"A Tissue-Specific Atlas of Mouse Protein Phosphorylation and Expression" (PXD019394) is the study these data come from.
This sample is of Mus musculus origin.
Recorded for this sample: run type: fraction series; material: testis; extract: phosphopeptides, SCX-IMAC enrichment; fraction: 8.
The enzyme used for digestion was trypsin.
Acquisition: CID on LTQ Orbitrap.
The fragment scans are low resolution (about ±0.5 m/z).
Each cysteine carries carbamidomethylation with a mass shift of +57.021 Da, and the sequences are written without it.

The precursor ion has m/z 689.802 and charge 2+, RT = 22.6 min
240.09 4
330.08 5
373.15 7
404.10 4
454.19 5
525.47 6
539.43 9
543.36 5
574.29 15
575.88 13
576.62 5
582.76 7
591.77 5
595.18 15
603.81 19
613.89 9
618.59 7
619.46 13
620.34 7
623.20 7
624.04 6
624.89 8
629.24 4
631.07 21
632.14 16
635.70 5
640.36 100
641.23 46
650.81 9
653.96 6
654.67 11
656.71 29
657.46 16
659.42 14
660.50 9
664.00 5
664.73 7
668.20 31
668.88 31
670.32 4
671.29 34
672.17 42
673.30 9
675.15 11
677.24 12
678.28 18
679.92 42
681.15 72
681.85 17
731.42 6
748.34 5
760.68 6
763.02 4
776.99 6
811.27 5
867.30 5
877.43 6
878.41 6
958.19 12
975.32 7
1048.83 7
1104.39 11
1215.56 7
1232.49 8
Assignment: [Carbamyl]-EEAEEKSEEKQ (moderate, 80%)
Matched peaks: 681.15 = precursor-H2O^2+ | 631.07 = b5 | 603.81 = y10^2+ | 1104.39 = b9 | 539.43 = y9^2+ | 1232.49 = b10 | 1215.56 = b10-NH3 | 373.15 = b3 | 975.32 = b8 | 877.43 = y7 | 748.34 = y6 | 404.10 = y3